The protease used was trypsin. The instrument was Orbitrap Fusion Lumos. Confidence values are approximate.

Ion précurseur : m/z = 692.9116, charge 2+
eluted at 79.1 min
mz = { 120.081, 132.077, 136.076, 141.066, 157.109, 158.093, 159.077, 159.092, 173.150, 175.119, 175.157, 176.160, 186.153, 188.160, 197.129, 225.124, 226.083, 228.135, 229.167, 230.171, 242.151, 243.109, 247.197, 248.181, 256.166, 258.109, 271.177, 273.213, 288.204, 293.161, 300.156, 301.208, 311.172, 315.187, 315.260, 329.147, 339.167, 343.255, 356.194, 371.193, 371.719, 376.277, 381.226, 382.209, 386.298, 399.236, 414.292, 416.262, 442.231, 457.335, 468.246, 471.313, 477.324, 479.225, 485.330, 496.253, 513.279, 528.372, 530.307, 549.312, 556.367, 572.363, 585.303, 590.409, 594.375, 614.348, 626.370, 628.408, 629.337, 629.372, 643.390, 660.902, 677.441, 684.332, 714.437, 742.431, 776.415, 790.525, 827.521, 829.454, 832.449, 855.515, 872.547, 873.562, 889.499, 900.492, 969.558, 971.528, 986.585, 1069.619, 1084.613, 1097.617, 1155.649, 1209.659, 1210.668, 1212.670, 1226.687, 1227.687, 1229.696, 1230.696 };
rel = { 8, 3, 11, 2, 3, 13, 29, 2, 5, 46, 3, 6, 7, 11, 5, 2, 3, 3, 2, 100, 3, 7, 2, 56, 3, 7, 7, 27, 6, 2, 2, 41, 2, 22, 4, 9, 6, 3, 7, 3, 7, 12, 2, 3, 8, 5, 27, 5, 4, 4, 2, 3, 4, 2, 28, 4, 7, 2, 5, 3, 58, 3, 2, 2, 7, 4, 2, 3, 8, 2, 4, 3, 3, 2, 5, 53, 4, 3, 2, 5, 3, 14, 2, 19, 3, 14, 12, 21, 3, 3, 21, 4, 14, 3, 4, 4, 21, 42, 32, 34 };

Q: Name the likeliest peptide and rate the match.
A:
- (tmt)-ALAAE(cam)LNQLR [90%]

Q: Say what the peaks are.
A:
y1-H2O 157.11
y1-NH3 158.09
y1 175.12
internal-LN 228.14
intact tag 230.17
internal-QL 242.15
internal-NQ 243.11
internal-LAA 256.17
internal-AE(cam) 258.11
y2-NH3 271.18
a1 273.21
y2 288.20
internal-E(cam)L 300.16
b1 301.21
internal-AAE(cam) 329.15
internal-LNQ 356.19
internal-AE(cam)L 371.19
a2 386.30
y3-NH3 399.24
b2 414.29
y3 416.26
internal-LAAE(cam) 442.23
a3 457.34
b3 485.33
y4-NH3 513.28
a4 528.37
y4 530.31
b4 556.37
y5 643.39
a5 714.44
b5 742.43
a6 827.52
y6 829.45
b6 855.52
y7 900.49
b7 969.56
y8 971.53
a8 1069.62
y9 1084.61
b8 1097.62

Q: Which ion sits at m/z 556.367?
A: The ion observed at m/z 556.367 is b4. It represents the first 4 residues (ALAA), charge 1+.

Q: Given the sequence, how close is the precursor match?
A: Calculated m/z 692.9091 implies an error of +3.6 ppm.